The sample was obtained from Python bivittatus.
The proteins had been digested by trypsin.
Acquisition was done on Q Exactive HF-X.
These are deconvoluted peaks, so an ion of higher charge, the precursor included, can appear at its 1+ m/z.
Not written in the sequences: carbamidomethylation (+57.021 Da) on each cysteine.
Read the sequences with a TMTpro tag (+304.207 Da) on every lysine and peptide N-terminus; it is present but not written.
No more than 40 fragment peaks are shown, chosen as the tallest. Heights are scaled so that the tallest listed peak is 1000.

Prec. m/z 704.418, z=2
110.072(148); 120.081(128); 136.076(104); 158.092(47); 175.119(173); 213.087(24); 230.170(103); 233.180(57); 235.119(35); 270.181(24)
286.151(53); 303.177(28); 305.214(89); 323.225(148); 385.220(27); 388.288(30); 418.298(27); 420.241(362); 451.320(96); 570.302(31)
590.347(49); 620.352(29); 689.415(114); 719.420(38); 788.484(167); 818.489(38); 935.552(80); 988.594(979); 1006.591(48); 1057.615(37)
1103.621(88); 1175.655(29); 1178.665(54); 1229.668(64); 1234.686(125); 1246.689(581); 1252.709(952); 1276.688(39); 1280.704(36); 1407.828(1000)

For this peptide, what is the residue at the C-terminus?
Arginine, written R.

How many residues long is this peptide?
11 residues in total.

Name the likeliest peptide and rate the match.
* N[+0.9840]GIVVFAVGAR, 0.99

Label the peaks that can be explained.
175.119 y1 +R, 303.177 y3 +GA, 620.352 y6 +FAV, 719.420 y7 +V, 818.489 y8 +V, 988.594 y10 +GI, 420.241 b1 +N[+0.9840], 590.347 b3 +GI, 689.415 b4 +V, 788.484 b5 +V, 935.552 b6 +F, 1006.591 b7 +A, 158.092 y1-NH3, 286.151 y3-NH3, 385.220 y4-NH3, 1407.828 precursor, 270.181 int. GIV, 120.081 imm F, 305.214 intact tag